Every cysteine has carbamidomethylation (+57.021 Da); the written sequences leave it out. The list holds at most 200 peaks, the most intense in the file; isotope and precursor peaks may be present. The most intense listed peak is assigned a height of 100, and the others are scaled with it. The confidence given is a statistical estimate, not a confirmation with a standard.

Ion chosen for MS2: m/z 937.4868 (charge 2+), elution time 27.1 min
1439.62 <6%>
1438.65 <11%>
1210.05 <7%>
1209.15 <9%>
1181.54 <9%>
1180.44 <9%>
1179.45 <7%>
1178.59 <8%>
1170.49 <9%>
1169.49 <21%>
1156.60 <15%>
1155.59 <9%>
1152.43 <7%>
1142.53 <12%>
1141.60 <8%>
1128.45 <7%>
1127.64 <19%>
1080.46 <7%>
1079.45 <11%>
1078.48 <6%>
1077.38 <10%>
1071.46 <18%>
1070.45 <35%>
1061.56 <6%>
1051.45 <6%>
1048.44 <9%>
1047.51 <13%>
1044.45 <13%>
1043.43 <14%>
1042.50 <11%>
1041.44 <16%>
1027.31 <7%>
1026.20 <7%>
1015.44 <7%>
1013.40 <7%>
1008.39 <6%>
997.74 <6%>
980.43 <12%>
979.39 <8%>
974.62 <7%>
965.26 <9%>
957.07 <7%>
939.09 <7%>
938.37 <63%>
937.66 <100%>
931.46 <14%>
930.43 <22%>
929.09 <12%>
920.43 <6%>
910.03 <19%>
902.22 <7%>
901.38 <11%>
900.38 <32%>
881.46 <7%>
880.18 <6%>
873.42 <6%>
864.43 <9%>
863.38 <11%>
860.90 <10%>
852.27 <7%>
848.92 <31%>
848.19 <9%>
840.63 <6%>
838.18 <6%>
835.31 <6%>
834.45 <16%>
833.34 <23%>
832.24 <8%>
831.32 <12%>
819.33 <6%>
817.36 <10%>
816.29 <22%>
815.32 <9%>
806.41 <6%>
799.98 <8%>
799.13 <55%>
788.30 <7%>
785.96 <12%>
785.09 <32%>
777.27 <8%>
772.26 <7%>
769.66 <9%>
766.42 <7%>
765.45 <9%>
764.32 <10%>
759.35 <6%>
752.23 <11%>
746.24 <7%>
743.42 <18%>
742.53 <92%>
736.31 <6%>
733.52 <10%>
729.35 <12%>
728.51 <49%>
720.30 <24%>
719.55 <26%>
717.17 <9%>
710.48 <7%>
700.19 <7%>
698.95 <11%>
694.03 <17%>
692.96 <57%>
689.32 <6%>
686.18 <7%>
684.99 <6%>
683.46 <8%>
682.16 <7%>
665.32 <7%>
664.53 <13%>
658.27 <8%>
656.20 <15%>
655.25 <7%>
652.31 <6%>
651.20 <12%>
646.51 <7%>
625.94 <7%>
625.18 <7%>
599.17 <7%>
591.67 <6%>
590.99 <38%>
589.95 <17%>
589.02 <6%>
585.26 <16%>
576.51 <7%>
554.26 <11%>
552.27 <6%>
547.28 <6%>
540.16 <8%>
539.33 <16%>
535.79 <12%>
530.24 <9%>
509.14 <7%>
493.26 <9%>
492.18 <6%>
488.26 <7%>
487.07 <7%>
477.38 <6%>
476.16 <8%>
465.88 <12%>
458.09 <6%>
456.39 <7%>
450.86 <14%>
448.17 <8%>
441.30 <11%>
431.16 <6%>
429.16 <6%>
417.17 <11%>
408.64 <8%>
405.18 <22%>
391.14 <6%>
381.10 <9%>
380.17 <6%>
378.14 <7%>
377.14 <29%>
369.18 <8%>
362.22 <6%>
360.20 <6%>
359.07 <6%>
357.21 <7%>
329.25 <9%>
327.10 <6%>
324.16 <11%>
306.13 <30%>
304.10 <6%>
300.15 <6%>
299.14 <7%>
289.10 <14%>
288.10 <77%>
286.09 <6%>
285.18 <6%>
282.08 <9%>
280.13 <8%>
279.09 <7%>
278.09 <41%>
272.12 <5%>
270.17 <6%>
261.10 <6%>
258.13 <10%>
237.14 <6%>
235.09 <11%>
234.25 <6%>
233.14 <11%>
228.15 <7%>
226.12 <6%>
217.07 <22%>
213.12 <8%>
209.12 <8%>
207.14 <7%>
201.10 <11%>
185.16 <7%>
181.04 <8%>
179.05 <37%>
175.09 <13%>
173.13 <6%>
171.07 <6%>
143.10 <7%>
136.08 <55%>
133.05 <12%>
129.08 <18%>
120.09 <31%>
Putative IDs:
#1 FSAVADKNPLHFGVIVC - 99%
PTMs: only the fixed ones
Calculated mass: 1872.9556 Da
Matched intensity: 28%
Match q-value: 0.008
Specificity: one end was not made by the enzyme
Fragment assignments: 179.05 y1, 207.14 a2, 217.07 b2-H2O, 235.09 b2, 278.09 y2 or a3, 288.10 b3-H2O, 306.13 b3, 377.14 a4, 391.14 y3, 405.18 b4, 476.16 b5, 547.28 y5, 590.99 b11++, 692.96 b13++, 742.53 b14++, 785.09 y14++, 799.13 b15++, 831.32 y7, 832.24 y7 isotope, 833.34 b8, 848.92 b16++, 930.43 b9, 931.46 b9 isotope, 1041.44 y9, 1042.50 y9 isotope, 1043.43 b10, 1155.59 y10

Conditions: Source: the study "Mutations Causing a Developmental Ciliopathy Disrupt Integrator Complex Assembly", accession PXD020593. The study's record names Drosophila melanogaster and Homo sapiens. Conditions of this sample: strain: S2. Proteins were subjected to digestion with trypsin. Run on Orbitrap Fusion. Expect fragment mass errors of up to 0.5 m/z.